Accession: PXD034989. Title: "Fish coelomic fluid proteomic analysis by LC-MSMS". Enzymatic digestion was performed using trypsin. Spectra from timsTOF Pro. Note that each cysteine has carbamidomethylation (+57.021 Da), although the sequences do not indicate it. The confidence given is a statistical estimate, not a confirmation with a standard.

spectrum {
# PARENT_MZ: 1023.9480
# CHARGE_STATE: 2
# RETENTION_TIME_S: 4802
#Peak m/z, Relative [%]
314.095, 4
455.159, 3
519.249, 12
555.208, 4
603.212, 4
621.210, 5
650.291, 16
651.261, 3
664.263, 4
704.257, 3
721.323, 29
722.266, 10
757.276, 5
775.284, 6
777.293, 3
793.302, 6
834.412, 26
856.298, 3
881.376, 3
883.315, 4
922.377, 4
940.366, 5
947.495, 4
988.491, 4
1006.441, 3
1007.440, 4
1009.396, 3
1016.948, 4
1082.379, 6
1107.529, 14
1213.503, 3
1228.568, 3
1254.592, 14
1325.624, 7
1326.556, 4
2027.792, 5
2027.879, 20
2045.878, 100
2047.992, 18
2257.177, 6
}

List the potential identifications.
ESDASMTAFCLIAMQESR - confident, 99%

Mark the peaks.
721.323 [y6]; 834.412 [y7]; 650.291 [y5]; 1107.529 [y9]; 1254.592 [y10]; 519.249 [y4]; 722.266 [b7]; 1325.624 [y11]; 775.284 [b8-H2O]; 1082.379 [b10-H2O]; 793.302 [b8]; 621.210 [b6]; 940.366 [b9]; 922.377 [b9-H2O]; 947.495 [y8]; 603.212 [b6-H2O]; 314.095 [b3-H2O]; 1326.556 [b12]; 1213.503 [b11]; 704.257 [b7-H2O]

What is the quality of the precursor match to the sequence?
Compared with the calculated m/z (1023.9501), the error amounts to -2.1 ppm.

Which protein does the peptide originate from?
Uncharacterized protein (A0A8C9XGN0, Sander lucioperca), residues 1128 to 1145 (not unique: other genes encoding it, 7).

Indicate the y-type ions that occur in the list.
y4, y5, y6, y7, y8, y9, y10 and y11.